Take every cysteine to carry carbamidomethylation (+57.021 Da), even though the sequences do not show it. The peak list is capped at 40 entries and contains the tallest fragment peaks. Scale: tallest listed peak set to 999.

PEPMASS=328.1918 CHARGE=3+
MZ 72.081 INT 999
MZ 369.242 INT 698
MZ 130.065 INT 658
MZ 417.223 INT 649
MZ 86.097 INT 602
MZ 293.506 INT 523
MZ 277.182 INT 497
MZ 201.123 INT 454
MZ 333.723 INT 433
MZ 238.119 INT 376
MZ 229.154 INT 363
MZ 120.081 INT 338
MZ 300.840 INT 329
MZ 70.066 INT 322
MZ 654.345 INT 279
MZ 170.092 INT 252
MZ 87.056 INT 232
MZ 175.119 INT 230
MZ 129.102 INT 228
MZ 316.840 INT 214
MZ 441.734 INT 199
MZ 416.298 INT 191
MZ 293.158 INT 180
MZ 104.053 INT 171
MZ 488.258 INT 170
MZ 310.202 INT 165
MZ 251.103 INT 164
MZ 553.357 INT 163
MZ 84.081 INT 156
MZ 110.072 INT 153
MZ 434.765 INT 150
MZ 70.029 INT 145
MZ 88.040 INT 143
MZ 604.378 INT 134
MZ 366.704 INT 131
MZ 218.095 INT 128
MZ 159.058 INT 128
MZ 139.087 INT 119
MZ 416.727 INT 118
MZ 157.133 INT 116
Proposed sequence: NMALHLKR (very strong)
Mods: none; Monoisotopic mass: 981.5542 Da; Precursor error: -0.6 ppm; Intensity explained: 33%; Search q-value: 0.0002; Organism: Homo sapiens; Precursor neutral mass: 981.554 Da
Identified fragments: 369.24 = y6^2 | 86.10 = imm(L/I) | 277.18 = y4^2 | 333.72 = y5^2 | 87.06 = a1 | 175.12 = y1 | 416.30 = y3 | 104.05 = imm(M) | 553.36 = y4 | 84.08 = imm(K-17) | 110.07 = imm(H) | 434.77 = y7^2 | 218.10 = a2

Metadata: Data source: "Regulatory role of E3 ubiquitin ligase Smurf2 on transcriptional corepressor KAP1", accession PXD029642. Origin (species): Homo sapiens. Digestion: trypsin. Instrument: Q Exactive (fragmentation by HCD).